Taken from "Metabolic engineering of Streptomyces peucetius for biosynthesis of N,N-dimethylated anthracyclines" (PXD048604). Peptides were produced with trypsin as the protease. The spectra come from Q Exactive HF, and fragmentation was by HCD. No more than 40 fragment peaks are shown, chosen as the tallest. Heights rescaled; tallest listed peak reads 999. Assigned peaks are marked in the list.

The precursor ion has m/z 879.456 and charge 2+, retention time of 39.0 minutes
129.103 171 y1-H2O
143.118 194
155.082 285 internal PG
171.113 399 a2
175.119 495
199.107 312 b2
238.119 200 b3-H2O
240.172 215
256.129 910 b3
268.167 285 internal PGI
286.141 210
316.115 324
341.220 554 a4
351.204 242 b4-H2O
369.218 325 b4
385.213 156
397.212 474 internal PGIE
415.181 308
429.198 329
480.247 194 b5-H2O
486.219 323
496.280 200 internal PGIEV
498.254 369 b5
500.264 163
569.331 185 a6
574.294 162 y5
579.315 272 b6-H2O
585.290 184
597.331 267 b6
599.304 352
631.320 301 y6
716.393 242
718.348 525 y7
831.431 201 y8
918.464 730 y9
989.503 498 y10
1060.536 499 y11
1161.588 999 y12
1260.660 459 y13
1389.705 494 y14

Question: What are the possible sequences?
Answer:
1) TPGIEVTAASLSGGNQQK 99%

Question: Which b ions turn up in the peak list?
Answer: b2, b3, b4, b5 and b6.

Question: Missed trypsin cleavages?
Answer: No, none.